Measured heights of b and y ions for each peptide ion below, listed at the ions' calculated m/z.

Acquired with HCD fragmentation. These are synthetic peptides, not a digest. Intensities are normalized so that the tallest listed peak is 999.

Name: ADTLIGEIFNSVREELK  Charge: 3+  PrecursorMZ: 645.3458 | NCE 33
147.113|197 <y1>;
187.071|179 <b2>;
260.197|189 <y2>;
288.119|338 <b3>;
401.203|183 <b4>;
561.301|132 <y9^2>;
617.843|186 <y10^2>;
674.383|47 <y5>;
682.364|123 <y11^2>;
710.875|999 <y12^2>;
767.417|687 <y13^2>;
773.452|28 <y6>;
823.959|154 <y14^2>;
860.484|111 <y7>;
874.483|124 <y15^2>;
931.997|27 <y16^2>;
974.527|211 <y8>;
1121.595|228 <y9>;
1234.679|31 <y10>;
1420.743|32 <y12>

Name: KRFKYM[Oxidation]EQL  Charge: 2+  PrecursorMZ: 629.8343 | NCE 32
132.102|133 <y1>;
260.160|197 <y2>;
285.203|231 <b2>;
389.203|85 <y3>;
432.272|64 <b3>;
435.736|72 <b6^2>;
500.258|486 <b7^2>;
560.367|540 <b4>;
564.287|999 <b8^2>;
565.787|66 <y8^2>;
723.430|443 <b5>;
870.465|240 <b6>;
999.508|268 <b7>

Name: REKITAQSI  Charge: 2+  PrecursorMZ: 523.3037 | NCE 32
132.102|312 <y1>;
219.134|926 <y2>;
286.151|110 <b2>;
314.692|44 <b5^2>;
347.193|134 <y3>;
350.211|131 <b6^2>;
414.240|583 <b7^2>;
414.246|583 <b3>;
418.230|30 <y4>;
457.756|505 <b8^2>;
519.277|26 <y5>;
527.330|455 <b4>;
628.378|321 <b5>;
699.415|722 <b6>;
760.456|17 <y7>;
827.473|999 <b7>;
914.505|116 <b8>

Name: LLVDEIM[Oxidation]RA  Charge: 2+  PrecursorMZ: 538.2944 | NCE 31
227.175|684 <b2>;
246.156|35 <y2>;
326.244|32 <b3>;
393.191|87 <y3>;
425.210|32 <y7^2>;
441.271|13 <b4>;
481.752|13 <y8^2>;
506.276|132 <y4>;
570.313|10 <b5>;
635.318|269 <y5>;
750.345|769 <y6>;
849.413|999 <y7>;
962.498|149 <y8>

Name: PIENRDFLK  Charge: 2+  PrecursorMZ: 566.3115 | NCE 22
147.113|779 <y1>;
211.144|359 <b2>;
260.197|223 <y2>;
340.187|324 <b3>;
363.182|32 <b6^2>;
396.722|53 <y6^2>;
407.265|789 <y3>;
436.717|295 <b7^2>;
461.243|173 <y7^2>;
493.259|385 <b8^2>;
517.785|249 <y8^2>;
522.292|50 <y4>;
610.331|41 <b5>;
678.393|34 <y5>;
725.358|890 <b6>;
792.436|331 <y6>;
872.426|316 <b7>;
921.479|592 <y7>;
985.510|999 <b8>;
1034.563|139 <y8>

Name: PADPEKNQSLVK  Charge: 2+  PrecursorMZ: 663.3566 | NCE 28
147.113|230 <y1>;
169.097|128 <b2>;
246.181|214 <y2>;
284.124|999 <b3>;
359.265|38 <y3>;
381.177|25 <b4>;
408.751|11 <y7^2>;
446.297|53 <y4>;
473.272|10 <y8^2>;
484.228|60 <b9^2>;
510.219|106 <b5>;
521.798|888 <y9^2>;
540.770|101 <b10^2>;
574.356|35 <y5>;
579.312|468 <y10^2>;
590.304|79 <b11^2>;
614.830|239 <y11^2>;
638.314|72 <b6>;
688.399|168 <y6>;
752.357|13 <b7>;
816.494|143 <y7>;
880.416|42 <b8>;
945.536|54 <y8>;
967.448|63 <b9>;
1042.589|854 <y9>;
1080.532|179 <b10>;
1157.616|135 <y10>;
1179.600|165 <b11>;
1228.653|57 <y11>

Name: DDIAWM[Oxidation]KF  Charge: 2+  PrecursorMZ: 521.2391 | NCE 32
166.086|142 <y1>;
231.061|649 <b2>;
294.181|601 <y2>;
314.152|23 <y4^2>;
344.145|524 <b3>;
349.670|32 <y5^2>;
406.212|50 <y6^2>;
415.182|138 <b4>;
441.217|490 <y3>;
601.262|28 <b5>;
627.296|640 <y4>;
698.333|999 <y5>;
748.297|11 <b6>;
811.417|166 <y6>;
926.444|10 <y7>

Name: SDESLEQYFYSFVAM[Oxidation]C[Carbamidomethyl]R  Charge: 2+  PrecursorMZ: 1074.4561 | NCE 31
175.119|105 <y1>;
203.066|383 <b2>;
332.109|390 <b3>;
335.150|265 <y2>;
419.141|364 <b4>;
482.185|235 <y3>;
532.225|204 <b5>;
553.222|826 <y4>;
652.291|378 <y5>;
661.268|232 <b6>;
789.326|166 <b7>;
799.359|382 <y6>;
886.391|879 <y7>;
952.389|191 <b8>;
1049.454|951 <y8>;
1099.458|39 <b9>;
1196.523|999 <y9>;
1359.586|560 <y10>;
1487.645|270 <y11>;
1616.687|159 <y12>

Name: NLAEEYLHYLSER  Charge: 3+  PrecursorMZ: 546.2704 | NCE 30
175.119|82 <y1>;
228.134|222 <b2>;
299.171|58 <b3>;
304.162|10 <y2>;
391.194|110 <y3>;
402.704|191 <y6^2>;
459.246|78 <y7^2>;
504.278|167 <y4>;
540.777|170 <y8^2>;
605.299|180 <y9^2>;
667.341|394 <y5>;
669.820|287 <y10^2>;
705.338|999 <y11^2>;
761.880|50 <y12^2>;
804.400|459 <y6>;
917.484|159 <y7>;
1080.547|71 <y8>;
1209.590|48 <y9>